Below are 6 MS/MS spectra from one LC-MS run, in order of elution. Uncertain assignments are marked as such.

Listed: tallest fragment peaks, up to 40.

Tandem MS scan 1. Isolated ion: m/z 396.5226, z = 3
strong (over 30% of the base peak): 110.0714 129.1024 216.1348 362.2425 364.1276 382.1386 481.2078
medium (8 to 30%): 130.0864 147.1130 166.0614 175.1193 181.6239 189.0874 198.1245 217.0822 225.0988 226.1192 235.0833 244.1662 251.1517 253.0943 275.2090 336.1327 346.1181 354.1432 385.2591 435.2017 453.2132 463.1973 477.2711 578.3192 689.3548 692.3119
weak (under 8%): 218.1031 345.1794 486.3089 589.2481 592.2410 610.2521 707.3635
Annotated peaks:
* 147.1130 = y1 +K
* 275.2090 = y2 +K
* 362.2425 = y3 +S
* 181.6239 = y3 2+
* 477.2711 = y4 +D
* 578.3192 = y5 +T
* 707.3635 = y6 +E
* 166.0614 = b1 +(+27.99)-H
* 253.0943 = b2 +S
* 382.1386 = b3 +E
* 481.2078 = b4 +V
* 610.2521 = b5 +E
* 129.1024 = y1-H2O
* 130.0864 = y1-NH3
* 689.3548 = y6-H2O
* 345.1794 = y6-H2O 2+
* 235.0833 = b2-H2O
* 364.1276 = b3-H2O
* 463.1973 = b4-H2O
* 592.2410 = b5-H2O
* 225.0988 = a2
* 354.1432 = a3
* 453.2132 = a4
* 189.0874 = int SE-CO
* 198.1245 = int SK-H2O
* 216.1348 = int SK
* 217.0822 = int SE
* 110.0714 = imm H
Match: (+27.99)-HSEVETDSKK
P(correct): 0.85
Other candidates: none
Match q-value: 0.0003
Protein: Cell growth-regulating nucleolar protein (LYAR, Q9NX58)
Taxon: Homo sapiens
Order taken from the database: none

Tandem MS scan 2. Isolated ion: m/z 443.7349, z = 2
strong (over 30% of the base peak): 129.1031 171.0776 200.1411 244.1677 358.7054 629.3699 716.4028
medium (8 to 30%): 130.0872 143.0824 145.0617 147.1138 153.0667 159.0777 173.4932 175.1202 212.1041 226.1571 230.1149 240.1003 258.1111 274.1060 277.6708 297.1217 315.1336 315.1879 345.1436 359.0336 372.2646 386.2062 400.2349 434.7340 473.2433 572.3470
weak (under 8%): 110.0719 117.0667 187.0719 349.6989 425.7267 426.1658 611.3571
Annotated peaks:
* 147.1138 = y1 +K
* 244.1677 = y2 +P
* 372.2646 = y3 +K
* 572.3470 = y5 +EA
* 629.3699 = y6 +G
* 315.1879 = y6 2+
* 716.4028 = y7 +S
* 358.7054 = y7 2+
* 171.0776 = b2 +(+27.99)-AA
* 258.1111 = b3 +S
* 315.1336 = b4 +G
* 129.1031 = y1-H2O
* 130.0872 = y1-NH3
* 226.1571 = y2-H2O
* 277.6708 = y5-H2O 2+
* 611.3571 = y6-H2O
* 349.6989 = y7-H2O 2+
* 153.0667 = b2-H2O
* 240.1003 = b3-H2O
* 297.1217 = b4-H2O
* 426.1658 = b5-H2O
* 143.0824 = a2
* 230.1149 = a3
* 434.7340 = precursor-H2O 2+
* 117.0667 = int SG-CO
* 145.0617 = int SG
* 159.0777 = int AS
* 187.0719 = int GE
* 200.1411 = int AK
* 274.1060 = int SGE
* 345.1436 = int ASGE
* 386.2062 = int GEAK
Match: (+27.99)-AASGEAKPK
P(correct): 0.90
Other candidates: none
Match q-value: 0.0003
Order taken from the database: A1-A2, E5-A6

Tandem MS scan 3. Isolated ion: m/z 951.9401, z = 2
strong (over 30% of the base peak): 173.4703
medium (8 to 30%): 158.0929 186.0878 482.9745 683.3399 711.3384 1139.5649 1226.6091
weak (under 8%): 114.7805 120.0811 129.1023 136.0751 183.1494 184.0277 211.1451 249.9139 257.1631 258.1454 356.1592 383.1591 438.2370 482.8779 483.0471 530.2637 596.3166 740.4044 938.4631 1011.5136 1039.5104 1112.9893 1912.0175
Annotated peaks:
* 438.2370 = y3 +YQK
* 711.3384 = y6 +S(+27.99)SA
* 938.4631 = y8 +QV
* 1039.5104 = y9 +T
* 186.0878 = b2 +NA
* 129.1023 = y1-H2O
* 257.1631 = y2-H2O
* 258.1454 = y2-NH3
* 356.1592 = b4-H2O
* 158.0929 = a2
* 120.0811 = imm F
* 136.0751 = imm Y
Match: NASTFEDVTQVS(+27.99)SAYQK
P(correct): 0.15
Other candidates: NASTFEDVT(+27.99)QVSSAYQK (0.05); NASTFEDVTQVSS(+27.99)AYQK (0.05)
Same sequence; the site is what is uncertain.

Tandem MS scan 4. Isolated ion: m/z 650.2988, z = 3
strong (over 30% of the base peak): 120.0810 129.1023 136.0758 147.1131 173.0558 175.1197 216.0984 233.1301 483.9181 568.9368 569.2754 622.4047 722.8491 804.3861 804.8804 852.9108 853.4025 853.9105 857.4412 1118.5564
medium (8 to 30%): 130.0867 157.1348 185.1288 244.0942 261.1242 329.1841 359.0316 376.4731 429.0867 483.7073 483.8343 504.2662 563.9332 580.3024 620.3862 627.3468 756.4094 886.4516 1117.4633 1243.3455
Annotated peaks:
* 147.1131 = y1 +K
* 620.3862 = y6
* 722.8491 = y12 2+
* 804.3861 = y13 2+ +Y
* 852.9108 = y14 2+ +P
* 173.0558 = b2 +DG
* 244.0942 = b3 +A
* 129.1023 = y1-H2O
* 130.0867 = y1-NH3
* 216.0984 = a3
* 120.0810 = imm F
* 136.0758 = imm Y
* 804.8804 = y13 2+ isotope
Match: DGAPYC(+58.01)EKDYQGLFGVK picked at isotope +1
P(correct): 0.90
Other candidates: none
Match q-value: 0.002
Protein: Actin-binding LIM protein 1 (ABLIM1, O14639)
Taxon: Homo sapiens
Order taken from the database: D1-G2, C6-Q11, G12-V16

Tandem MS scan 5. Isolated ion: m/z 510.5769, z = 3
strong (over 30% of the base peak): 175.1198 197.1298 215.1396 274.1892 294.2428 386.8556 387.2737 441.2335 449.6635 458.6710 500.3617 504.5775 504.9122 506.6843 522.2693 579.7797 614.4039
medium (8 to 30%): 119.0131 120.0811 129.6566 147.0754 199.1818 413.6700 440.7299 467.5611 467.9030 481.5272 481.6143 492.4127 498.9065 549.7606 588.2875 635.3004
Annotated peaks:
* 175.1198 = y1 +R
* 274.1892 = y2 +V
* 387.2737 = y3 +L
* 500.3617 = y4 +L
* 614.4039 = y5 +N
* 440.7299 = y7 2+ +ID(+37.95)
* 522.2693 = y8 2+ +Y
* 579.7797 = y9 2+ +D
* 386.8556 = y9 3+
* 635.3004 = y10-H2O 2+
* 215.1396 = a2
* 504.5775 = precursor-H2O 3+
* 504.9122 = precursor-NH3 3+
Match: ELEDYIDNLLVR, carrying a calcium ion in place of two protons (+37.947 Da) at an undetermined site
P(correct): 0.90
Other candidates: none

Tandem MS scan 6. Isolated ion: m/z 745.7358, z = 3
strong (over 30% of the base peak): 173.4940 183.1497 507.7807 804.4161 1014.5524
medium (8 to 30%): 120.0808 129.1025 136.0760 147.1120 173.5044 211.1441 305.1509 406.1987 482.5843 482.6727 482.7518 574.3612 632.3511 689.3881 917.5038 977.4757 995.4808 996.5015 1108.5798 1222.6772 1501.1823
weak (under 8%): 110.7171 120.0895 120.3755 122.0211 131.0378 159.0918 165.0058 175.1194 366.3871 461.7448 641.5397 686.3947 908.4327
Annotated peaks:
* 147.1120 = y1 +K
* 406.1987 = y4 +SGD
* 689.3881 = y7 +GLL
* 804.4161 = y8 +N(+0.98)
* 917.5038 = y9 +I
* 1014.5524 = y10 +P
* 507.7807 = y10 2+
* 632.3511 = b6
* 995.4808 = b9 +FES
* 1108.5798 = b10 +L
* 129.1025 = y1-H2O
* 977.4757 = b9-H2O
* 183.1497 = int LP-CO
* 211.1441 = int LP
* 120.0808 = imm F
Match: AKFDGIFESLLPIN(+0.98)GLLSGDK
P(correct): 0.90
Other candidates: none
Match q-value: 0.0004
Protein: Epidermal growth factor receptor substrate 15-like 1 (EPS15L1, Q9UBC2)
Taxon: Homo sapiens
Order taken from the database: A1-I6, F7-S9, G15-L17, S18-D20

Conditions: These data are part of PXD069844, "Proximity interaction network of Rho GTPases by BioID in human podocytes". Sampled organism(s): Homo sapiens. Protein cleavage by trypsin. These spectra were measured on Orbitrap Fusion.